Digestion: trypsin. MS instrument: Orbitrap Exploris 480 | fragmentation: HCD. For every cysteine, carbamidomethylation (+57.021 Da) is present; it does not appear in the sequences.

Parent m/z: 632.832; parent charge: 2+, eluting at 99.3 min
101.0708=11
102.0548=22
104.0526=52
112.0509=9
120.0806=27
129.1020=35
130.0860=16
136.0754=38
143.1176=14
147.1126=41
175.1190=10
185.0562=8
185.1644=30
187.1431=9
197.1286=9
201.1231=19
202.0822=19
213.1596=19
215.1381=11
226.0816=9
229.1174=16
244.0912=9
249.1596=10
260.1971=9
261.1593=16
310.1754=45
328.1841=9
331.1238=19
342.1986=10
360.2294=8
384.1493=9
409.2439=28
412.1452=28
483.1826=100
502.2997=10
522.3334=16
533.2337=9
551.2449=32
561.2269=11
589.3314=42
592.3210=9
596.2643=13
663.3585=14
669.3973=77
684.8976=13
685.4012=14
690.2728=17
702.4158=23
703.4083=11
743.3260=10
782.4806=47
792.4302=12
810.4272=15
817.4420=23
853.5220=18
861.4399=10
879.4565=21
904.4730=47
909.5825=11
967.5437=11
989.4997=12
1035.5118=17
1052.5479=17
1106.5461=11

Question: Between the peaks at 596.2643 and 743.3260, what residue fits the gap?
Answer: A difference of 147.0617 is observed; it matches phenylalanine (F), residue mass 147.0684.

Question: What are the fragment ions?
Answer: 147.1126: y1+ | 310.1754: y2+ | 409.2439: y3+ | 522.3334: y4+ | 669.3973: y5+ | 782.4806: y6+ | 853.5220: y7+ | 412.1452: b4+ | 483.1826: b5+ | 596.2643: b6+ | 743.3260: b7+ | 129.1020: y1-H2O+ | 130.0860: y1-NH3+ | 384.1493: a4+ | 360.2294: internal-FIV | 101.0708: Imm-Q | 102.0548: Imm-E | 120.0806: Imm-F | 136.0754: Imm-Y

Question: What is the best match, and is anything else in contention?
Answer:
* [-17.0265]-QGENAIFIVYK | 99%
Likely co-fragmented peptide: SNEMVEVAMSDISNQLK (3+), giving 202.0822: b2+ | 260.1971: y2+ | 331.1238: b3+ | 502.2997: y4+ | 589.3314: y5+ | 690.2728: b6+ | 702.4158: y6+ | 817.4420: y7+ | 904.4730: y8+ | 1035.5118: y9+ | 1106.5461: y10+